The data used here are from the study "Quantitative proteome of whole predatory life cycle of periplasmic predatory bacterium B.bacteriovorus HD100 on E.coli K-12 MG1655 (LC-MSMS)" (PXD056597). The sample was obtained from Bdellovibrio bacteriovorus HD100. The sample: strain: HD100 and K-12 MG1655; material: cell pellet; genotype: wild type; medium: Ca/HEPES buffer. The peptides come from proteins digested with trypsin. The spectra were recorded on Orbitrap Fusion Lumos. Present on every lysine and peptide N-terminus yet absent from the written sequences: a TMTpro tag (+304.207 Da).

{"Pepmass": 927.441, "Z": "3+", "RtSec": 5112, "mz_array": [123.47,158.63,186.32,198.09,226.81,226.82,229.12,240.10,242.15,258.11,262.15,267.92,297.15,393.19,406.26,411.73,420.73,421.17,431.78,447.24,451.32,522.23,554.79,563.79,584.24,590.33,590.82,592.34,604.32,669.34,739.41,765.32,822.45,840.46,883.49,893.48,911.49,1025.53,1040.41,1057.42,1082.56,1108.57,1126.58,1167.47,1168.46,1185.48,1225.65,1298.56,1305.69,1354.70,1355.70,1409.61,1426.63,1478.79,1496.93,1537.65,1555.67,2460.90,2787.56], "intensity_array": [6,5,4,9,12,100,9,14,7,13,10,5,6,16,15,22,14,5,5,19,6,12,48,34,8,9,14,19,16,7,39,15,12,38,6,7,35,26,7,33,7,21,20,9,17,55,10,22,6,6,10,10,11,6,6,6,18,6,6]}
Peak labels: int(VE) at 229.12 | int(EQ-H2O) at 240.10 | int(QI) at 242.15 | int(EQ) at 258.11 | y2 at 262.15 | y3 at 393.19 | b1 at 406.26 | int(QEY) at 421.17 | y4 at 522.23 | y9-H2O++ at 584.24 | b2 at 592.34 | b3 at 739.41 | y6 at 765.32 | b4-H2O at 822.45 | b4 at 840.46 | b5-H2O at 893.48 | b5 at 911.49 | b6 at 1025.53 | y8 at 1057.42 | b7-H2O at 1108.57 | b7 at 1126.58 | y9-H2O at 1167.47 | y9-NH3 at 1168.46 | y9 at 1185.48 | b8 at 1225.65 | y10 at 1298.56 | b9 at 1354.70 | b9 iso1 at 1355.70 | y11 at 1426.63 | y12-H2O at 1537.65 | y12 at 1555.67
Match: TWFTANTVEQIQEYNEEMSR
Confidence: 99%
Other possibilities: n/a
Mods: only the fixed ones
Matched intensity: 57%
Bonds covered: 16 of 19
Protein: Cytochrome c domain-containing protein (Bd1159, Q6MNS8)
Position in protein: 98-117
Observed mass: 2779.301 Da
Residues whose order the peaks leave open: E13-Y14, N15-E16, S19-R20